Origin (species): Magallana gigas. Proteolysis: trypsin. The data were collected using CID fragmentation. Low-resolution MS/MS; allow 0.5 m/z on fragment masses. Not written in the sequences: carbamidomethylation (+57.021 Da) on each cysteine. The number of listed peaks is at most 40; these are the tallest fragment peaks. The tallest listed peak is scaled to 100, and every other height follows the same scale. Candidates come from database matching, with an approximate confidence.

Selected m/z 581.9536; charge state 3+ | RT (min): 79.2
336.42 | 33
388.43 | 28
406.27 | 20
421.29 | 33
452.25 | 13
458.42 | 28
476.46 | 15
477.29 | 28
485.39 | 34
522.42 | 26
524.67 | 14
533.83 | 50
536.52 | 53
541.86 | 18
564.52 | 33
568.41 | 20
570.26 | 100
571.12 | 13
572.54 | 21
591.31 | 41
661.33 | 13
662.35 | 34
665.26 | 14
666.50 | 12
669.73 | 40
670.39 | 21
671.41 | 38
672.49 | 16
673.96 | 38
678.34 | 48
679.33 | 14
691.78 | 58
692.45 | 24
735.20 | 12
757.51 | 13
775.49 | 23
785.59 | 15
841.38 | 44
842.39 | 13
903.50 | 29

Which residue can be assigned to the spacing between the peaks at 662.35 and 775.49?
The step is 113.14; leucine or isoleucine (L/I) has residue mass 113.08 and matches it.

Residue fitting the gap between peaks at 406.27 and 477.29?
The separation is 71.02, consistent with alanine (A) at residue mass 71.04.

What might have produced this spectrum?
QVGLTYIQYSNACAR
Estimated probability: 99%

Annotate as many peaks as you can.
406.27 (y3), 477.29 (y4), 591.31 (y5), 678.34 (y6), 841.38 (y7), 421.29 (y7++), 485.39 (y8++), 541.86 (y9++), 673.96 (y11++), 662.35 (b6), 775.49 (b7), 388.43 (b7++), 903.50 (b8), 452.25 (b8++), 533.83 (b9++), 669.73 (b12++), 785.59 (b14++), 568.41 (b10-H2O++), 679.33 (y6 isotope), 842.39 (y7 isotope)

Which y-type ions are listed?
y3, y4, y5, y6, y7, y8, y9 and y11.